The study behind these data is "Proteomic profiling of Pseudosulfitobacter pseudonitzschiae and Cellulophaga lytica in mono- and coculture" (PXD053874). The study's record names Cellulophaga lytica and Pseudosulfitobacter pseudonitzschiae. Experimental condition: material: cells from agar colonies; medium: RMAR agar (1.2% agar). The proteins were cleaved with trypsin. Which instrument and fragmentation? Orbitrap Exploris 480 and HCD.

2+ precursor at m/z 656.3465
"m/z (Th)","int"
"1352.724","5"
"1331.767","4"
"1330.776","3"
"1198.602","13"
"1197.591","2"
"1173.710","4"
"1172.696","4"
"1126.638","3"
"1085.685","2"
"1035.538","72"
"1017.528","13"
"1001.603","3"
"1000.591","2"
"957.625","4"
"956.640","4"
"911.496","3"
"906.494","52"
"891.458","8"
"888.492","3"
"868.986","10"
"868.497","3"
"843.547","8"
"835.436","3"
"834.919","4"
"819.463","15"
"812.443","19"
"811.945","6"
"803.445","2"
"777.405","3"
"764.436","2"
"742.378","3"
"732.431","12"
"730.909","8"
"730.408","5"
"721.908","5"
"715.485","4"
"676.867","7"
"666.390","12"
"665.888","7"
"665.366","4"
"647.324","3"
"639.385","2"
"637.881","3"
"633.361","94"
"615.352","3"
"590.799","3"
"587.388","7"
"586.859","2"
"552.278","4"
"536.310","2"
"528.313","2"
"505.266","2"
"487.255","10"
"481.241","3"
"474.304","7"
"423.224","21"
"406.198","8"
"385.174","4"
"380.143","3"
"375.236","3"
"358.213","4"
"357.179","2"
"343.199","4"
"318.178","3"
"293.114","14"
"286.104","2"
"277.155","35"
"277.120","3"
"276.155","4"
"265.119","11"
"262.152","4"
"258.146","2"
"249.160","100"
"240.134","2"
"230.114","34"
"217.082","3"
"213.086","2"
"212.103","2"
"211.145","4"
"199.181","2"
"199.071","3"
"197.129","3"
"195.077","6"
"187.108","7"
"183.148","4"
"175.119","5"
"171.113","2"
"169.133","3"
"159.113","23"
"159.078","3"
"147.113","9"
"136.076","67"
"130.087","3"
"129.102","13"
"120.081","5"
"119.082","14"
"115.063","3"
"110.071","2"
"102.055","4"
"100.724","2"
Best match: LYESSVPIFEK
Estimated probability: 0.99
Modified residues: none; Elemental formula: C62H94N12O19; Monoisotopic mass: 1310.6758 Da; Precursor error: +2.0 ppm; Share of listed intensity explained: 68%; Backbone bonds with an ion: 10 of 10; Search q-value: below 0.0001; Taxon: Cellulophaga lytica; Observed mass: 1310.678 Da
Peak assignments:
* 102.055 = immonium E
* 120.081 = immonium F
* 129.102 = y(1)-H2O+
* 130.087 = y(1)-NH3+
* 136.076 = immonium Y
* 147.113 = y(1)+
* 159.113 = SV-CO internal
* 169.133 = VP-CO internal
* 183.148 = PI-CO internal
* 187.108 = SV internal
* 197.129 = VP internal
* 199.071 = ES-H2O internal
* 211.145 = PI internal
* 217.082 = ES internal
* 249.160 = a(2)+
* 258.146 = y(2)-H2O+
* 265.119 = YE-CO internal
* 276.155 = y(2)+
* 277.120 = FE internal
* 277.155 = b(2)+
* 293.114 = YE internal
* 358.213 = PIF internal
* 380.143 = YES internal
* 406.198 = b(3)+
* 423.224 = y(3)+
* 487.255 = PIFE internal
* 536.310 = y(4)+
* 590.799 = y(10)-H2O++
* 615.352 = y(5)-H2O+
* 633.361 = y(5)+
* 732.431 = y(6)+
* 819.463 = y(7)+
* 888.492 = y(8)-H2O+
* 906.494 = y(8)+
* 1017.528 = y(9)-H2O+
* 1035.538 = y(9)+
* 1198.602 = y(10)+